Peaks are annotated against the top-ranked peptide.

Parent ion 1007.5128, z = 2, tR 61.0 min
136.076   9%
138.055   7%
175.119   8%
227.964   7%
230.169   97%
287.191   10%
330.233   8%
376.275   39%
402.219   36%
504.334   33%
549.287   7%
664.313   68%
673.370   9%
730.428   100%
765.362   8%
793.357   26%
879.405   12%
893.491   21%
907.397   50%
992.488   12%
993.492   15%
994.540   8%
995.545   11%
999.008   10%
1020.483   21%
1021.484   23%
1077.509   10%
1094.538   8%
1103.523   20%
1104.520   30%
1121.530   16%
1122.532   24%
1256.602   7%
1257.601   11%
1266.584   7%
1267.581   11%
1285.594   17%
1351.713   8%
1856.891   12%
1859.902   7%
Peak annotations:
mz,ion
376.275,y1 +K(tmt)
504.334,y2 +Q
730.428,y4 +PE
893.491,y5 +Y
994.540,y6 +T
287.191,b1 +(tmt)-G
402.219,b2 +D
549.287,b3 +F
664.313,b4 +D
793.357,b5 +E
907.397,b6 +N
1020.483,b7 +L
1121.530,b8 +T
1103.523,b8-H2O
1266.584,b9-H2O
765.362,a5
879.405,a6
992.488,a7
136.076,immonium Y
230.169,tag ion
993.492,a7 M+1
1021.484,b7 M+1
Possible peptides:
1. (tmt)-GDFDENLTYPEQK(tmt): 99%
Chemical formula: C84[13C]8H138N18[15N]2O30 | Calculated mass: 2013.0097 Da | Bonds covered: 11 of 12 | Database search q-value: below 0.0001 | From protein: Vacuolar protein sorting-associated protein 29 (Vps29, Q9VPX5) | Position in protein: 61-73 | Taxon: Drosophila melanogaster | Neutral mass: 2013.011 Da | Stretches of unproven order: P10-E11

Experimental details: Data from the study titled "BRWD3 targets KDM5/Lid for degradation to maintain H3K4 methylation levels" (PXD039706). Organism: Drosophila melanogaster. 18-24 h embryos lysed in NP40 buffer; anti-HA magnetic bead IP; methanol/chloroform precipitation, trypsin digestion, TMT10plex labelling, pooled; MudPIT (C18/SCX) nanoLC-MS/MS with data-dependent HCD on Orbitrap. Conditions of this sample: material: embryos; time: 18-24 h after egg laying; extract: anti-HA immunoprecipitation; mixed conditions: BRWD3-HA IP and Oregon-R control IP, 3 replicates each. Digestion of the proteins employed trypsin. For these measurements the instrument was Orbitrap Fusion and fragmentation was done by HCD.